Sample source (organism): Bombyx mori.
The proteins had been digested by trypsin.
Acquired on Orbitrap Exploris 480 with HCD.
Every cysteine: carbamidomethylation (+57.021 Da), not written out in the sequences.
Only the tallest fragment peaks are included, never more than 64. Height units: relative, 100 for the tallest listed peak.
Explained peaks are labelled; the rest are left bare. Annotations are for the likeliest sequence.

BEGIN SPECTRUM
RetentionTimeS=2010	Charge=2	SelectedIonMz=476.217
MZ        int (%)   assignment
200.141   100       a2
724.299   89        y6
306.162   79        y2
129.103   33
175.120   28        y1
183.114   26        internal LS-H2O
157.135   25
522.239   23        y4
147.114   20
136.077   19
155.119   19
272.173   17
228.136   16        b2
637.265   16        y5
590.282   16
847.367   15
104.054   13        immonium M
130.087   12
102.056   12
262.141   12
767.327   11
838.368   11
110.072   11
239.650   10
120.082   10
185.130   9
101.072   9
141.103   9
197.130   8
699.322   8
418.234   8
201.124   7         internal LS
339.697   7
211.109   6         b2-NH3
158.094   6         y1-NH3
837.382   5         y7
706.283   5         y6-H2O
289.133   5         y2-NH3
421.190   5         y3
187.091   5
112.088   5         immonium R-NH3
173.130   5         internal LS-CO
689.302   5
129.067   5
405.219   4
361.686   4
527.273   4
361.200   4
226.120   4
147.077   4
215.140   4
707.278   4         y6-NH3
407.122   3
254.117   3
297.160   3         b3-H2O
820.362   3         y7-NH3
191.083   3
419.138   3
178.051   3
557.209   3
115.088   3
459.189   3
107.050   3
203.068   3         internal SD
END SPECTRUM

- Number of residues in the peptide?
  8 residues in total.

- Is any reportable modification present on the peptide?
  No reportable modification.

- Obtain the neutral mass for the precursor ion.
  950.419 Da, which is the difference m/z − 1.00728 multiplied by 2.

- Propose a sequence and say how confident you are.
  * NLSDTDMR (99%)

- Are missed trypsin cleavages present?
  None present.

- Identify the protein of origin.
  Sulfotransferase (101741032, H9JBS7), residues 313 to 320 (shared; other genes: 4).

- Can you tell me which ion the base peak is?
  It is a2 at m/z 200.141: the first 2 residues (NL), charge 1+, minus CO.

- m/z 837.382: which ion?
  The peak at m/z 837.382 is assigned to y7, which represents the last 7 residues (LSDTDMR), charge 1+.